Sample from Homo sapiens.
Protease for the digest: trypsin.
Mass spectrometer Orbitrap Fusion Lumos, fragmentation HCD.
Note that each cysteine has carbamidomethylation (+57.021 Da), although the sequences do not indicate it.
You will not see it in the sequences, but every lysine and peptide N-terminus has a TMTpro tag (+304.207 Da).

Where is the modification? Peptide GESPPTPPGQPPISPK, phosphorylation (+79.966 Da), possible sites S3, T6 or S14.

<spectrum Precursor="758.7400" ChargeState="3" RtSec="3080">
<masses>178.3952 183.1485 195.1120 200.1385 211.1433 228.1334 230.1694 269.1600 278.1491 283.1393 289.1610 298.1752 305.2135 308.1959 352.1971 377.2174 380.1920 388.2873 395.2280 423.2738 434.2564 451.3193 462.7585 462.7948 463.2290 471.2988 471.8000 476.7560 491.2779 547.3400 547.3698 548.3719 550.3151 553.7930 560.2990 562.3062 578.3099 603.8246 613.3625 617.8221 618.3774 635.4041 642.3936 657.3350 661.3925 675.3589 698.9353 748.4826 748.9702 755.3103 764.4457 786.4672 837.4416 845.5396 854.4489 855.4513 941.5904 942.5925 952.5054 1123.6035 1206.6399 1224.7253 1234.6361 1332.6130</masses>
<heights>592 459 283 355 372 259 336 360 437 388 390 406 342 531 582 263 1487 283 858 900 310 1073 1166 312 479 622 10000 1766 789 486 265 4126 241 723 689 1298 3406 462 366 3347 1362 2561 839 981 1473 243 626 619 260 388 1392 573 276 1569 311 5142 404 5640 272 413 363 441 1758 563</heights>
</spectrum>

The position is T6, as in GESPPT(+79.97)PPGQPPISPK. It is T6, and not S3, that fits b3 at 578.3099 and b4 at 675.3589. The fragment evidence, y6²⁺ at 471.8000, y3 at 635.4041 and y6 at 942.5925, agrees with T6 but not with S14.

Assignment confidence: 99%
Labelled peaks: y1 at 451.3193, y2 at 548.3719, y3 at 635.4041, y4 at 748.4826, y5 at 845.5396, y5²⁺ at 423.2738, y6 at 942.5925, y6²⁺ at 471.8000, y9 at 1224.7253, y10²⁺ at 661.3925, b2 at 491.2779, b3 at 578.3099, b4 at 675.3589, b10 at 1332.6130, y3-NH3 at 618.3774, y6-H2O²⁺ at 462.7948, b3-H2O at 560.2990, b6-H3PO4 at 855.4513, b7-H3PO4 at 952.5054, b10-H3PO4 at 1234.6361, a3 at 550.3151, int(PI-CO) at 183.1485, int(PP) at 195.1120, int(PI) at 211.1433, int(PGQ) at 283.1393, int(PIS) at 298.1752, int(PPI) at 308.1959, int(PPGQ) at 380.1920, int(PPIS) at 395.2280, whole tag at 305.2135